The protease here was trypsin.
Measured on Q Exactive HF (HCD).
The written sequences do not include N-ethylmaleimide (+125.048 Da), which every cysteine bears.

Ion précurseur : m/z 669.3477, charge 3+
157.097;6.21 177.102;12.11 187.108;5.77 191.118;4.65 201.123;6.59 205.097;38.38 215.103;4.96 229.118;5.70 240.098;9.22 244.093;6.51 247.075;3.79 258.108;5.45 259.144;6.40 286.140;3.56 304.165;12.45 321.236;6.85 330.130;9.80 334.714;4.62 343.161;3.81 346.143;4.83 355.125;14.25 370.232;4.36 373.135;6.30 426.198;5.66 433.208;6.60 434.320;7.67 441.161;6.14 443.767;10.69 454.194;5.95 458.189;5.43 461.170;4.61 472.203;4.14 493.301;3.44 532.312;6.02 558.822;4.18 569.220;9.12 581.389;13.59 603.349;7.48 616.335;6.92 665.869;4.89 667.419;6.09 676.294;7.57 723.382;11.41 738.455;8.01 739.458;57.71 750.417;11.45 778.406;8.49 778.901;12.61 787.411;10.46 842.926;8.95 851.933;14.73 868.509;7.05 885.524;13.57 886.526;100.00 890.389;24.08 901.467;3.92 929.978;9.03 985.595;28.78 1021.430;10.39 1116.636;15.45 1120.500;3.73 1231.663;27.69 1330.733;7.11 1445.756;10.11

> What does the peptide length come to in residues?
The peptide has 17 residues.

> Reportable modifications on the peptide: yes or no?
Yes, report a heavy SILAC label on R16 and a heavy SILAC label on K17.

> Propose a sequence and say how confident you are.
FGVEQDVDMVFASFIR[+10.0083]K[+8.0142] (confident, 99%)

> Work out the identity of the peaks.
mz,ion
321.236,y2
434.320,y3
581.389,y4
334.714,y5++
739.458,y6
370.232,y6++
886.526,y7
443.767,y7++
985.595,y8
493.301,y8++
1116.636,y9
558.822,y9++
1231.663,y10
616.335,y10++
1330.733,y11
665.869,y11++
1445.756,y12
723.382,y12++
787.411,y13++
851.933,y14++
901.467,y15++
929.978,y16++
205.097,b2
304.165,b3
433.208,b4
676.294,b6
890.389,b8
1021.430,b9
1120.500,b10
868.509,y7-H2O
778.406,y13-H2O++
778.901,y13-NH3++
842.926,y14-H2O++
177.102,a2
157.097,internal GV
187.108,internal DV-CO
201.123,internal VE-CO
215.103,internal DV
229.118,internal VE
240.098,internal EQ-H2O
244.093,internal QD
247.075,internal DM
258.108,internal EQ
286.140,internal GVE
330.130,internal DVD
343.161,internal QDV
346.143,internal VDM
355.125,internal EQD-H2O
373.135,internal EQD
458.189,internal QDVD
461.170,internal DVDM
472.203,internal VEQD

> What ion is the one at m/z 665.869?
m/z 665.869 is identified as y11++, representing the last 11 residues (VDMVFASFIRK), charge 2+.

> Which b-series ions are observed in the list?
b2, b3, b4, b6, b8, b9 and b10.

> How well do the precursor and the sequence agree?
m/z (calc) = 669.3439; error = +5.7 ppm.